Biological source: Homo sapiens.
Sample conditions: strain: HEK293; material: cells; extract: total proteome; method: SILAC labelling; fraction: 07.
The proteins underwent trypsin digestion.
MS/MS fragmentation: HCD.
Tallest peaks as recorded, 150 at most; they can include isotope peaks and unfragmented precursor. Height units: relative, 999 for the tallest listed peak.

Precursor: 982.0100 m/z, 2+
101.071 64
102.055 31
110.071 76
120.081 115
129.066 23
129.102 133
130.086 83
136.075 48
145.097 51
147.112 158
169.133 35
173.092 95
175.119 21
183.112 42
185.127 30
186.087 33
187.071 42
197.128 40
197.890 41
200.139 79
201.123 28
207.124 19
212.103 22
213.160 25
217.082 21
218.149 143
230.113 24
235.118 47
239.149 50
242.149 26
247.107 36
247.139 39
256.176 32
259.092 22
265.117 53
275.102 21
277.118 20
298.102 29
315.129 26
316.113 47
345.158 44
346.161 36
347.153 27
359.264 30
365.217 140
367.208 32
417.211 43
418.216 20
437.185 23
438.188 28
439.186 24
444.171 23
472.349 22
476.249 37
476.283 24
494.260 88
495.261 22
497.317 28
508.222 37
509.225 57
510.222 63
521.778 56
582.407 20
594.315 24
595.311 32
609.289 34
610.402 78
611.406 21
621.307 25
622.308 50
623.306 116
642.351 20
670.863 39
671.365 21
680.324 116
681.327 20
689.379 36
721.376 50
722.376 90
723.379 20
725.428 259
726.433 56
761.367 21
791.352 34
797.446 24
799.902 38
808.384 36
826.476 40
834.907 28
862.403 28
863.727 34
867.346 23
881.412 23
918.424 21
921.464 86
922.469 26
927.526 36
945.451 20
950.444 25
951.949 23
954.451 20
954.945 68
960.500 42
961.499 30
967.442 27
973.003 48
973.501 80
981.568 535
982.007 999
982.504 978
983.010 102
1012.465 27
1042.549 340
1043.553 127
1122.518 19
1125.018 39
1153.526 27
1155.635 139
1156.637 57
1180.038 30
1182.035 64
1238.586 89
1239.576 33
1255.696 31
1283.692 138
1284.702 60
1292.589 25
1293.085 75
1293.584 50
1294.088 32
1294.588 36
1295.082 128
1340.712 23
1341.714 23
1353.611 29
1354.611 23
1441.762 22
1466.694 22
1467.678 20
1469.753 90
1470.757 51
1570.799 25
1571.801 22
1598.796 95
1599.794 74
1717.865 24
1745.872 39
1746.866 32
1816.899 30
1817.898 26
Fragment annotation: 147.112 y1 +K, 218.149 y2 +A, 365.217 y3 +F, 494.260 y4 +E, 623.306 y5 +E, 680.324 y6 +G, 808.384 y7 +Q, 921.464 y8 +I, 1238.586 y11 +TTD, 1353.611 y12 +D, 1466.694 y13 +L, 256.176 b2 +VR, 497.317 b4 +QL, 610.402 b5 +L, 725.428 b6 +D, 826.476 b7 +T, 927.526 b8 +T, 1042.549 b9 +D, 521.778 b9(2+), 1155.635 b10 +I, 1283.692 b11 +Q, 642.351 b11(2+), 1340.712 b12 +G, 670.863 b12(2+), 1469.753 b13 +E, 1598.796 b14 +E, 799.902 b14(2+), 1745.872 b15 +F, 1816.899 b16 +A, 129.102 y1-H2O, 130.086 y1-NH3, 200.139 y2-H2O, 201.123 y2-NH3, 476.249 y4-H2O, 791.352 y7-NH3, 239.149 b2-NH3, 367.208 b3-NH3, 582.407 a5, 1255.696 a11, 1441.762 a13, 1570.799 a14, 1717.865 a15, 973.003 prec-H2O(2+), 973.501 prec-NH3(2+), 982.007 prec(2+), 186.087 internal QG, 187.071 internal GE, 217.082 internal DT, 242.149 internal QL, 259.092 internal EE, 277.118 internal EF, 298.102 internal GEE-H2O, 315.129 internal QGE, 316.113 internal GEE, 444.171 internal QGEE, 101.071 Imm-Q, 102.055 Imm-E, 120.081 Imm-F, 495.261 y4+i, 611.406 b5+i, 671.365 b12(2+)+i, 681.327 y6+i, 726.433 b6+i, 922.469 y8+i, 982.504 prec(2+)+i, 983.010 prec(2+)+2i, 1043.553 b9+i, 1156.637 b10+i, 1284.702 b11+i, 1341.714 b12+i, 1354.611 y12+i, 1470.757 b13+i, 1571.801 a14+i, 1599.794 b14+i, 1746.866 b15+i, 1817.898 b16+i
Putative IDs:
1. VRQLLDTTDIQGEEFAK, 0.99
PTMs: none
Precursor error: -0.2 ppm
Intensity explained: 67%
Bond coverage: 14 of 16
Protein match: Receptor-interacting serine/threonine-protein kinase 2 (RIPK2, O43353)
Residues the ladder does not order: V1-R2, Q3-L4